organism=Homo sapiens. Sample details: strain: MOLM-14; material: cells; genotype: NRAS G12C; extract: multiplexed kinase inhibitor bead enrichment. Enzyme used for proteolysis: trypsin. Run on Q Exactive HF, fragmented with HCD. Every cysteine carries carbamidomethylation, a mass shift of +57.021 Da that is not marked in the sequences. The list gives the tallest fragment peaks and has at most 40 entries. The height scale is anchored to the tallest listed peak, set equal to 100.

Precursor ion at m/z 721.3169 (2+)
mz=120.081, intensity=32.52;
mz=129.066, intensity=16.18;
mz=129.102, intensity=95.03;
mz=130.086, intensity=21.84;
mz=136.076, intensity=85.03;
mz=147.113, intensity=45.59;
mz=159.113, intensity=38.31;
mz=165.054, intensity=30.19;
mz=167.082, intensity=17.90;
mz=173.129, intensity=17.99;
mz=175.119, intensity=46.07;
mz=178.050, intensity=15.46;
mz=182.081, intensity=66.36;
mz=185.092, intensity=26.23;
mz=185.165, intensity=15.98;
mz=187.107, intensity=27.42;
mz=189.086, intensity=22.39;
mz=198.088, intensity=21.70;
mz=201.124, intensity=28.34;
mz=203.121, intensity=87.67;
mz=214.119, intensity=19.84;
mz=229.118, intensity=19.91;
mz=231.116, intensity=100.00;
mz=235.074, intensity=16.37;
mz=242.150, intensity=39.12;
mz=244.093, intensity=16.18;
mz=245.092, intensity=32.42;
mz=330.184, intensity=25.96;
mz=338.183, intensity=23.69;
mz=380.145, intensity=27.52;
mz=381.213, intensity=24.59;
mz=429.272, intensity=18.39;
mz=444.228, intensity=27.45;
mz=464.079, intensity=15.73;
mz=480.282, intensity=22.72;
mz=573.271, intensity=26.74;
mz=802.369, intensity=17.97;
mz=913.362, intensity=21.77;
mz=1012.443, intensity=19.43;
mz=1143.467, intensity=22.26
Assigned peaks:
182.08 → y1
231.12 → b2
330.18 → b3
444.23 → b4
573.27 → b5
1143.47 → b12-H2O
203.12 → a2
136.08 → imm(Y)
Best candidate: MVVNEGSDGGQSVY, probability 0.90
Mods: none | Molecular formula: C59H92N16O24S | Calculated monoisotopic mass: 1440.6191 Da | Error: +0.1 ppm | Share of listed intensity explained: 34% | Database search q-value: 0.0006 | Source protein: Adenosine 5'-monophosphoramidase HINT1 (HINT1, P49773) | Species: Homo sapiens | Precursor neutral mass: 1440.619 Da | Termini: one end was not made by the enzyme | Order taken from the database: M1-V2, G6-V13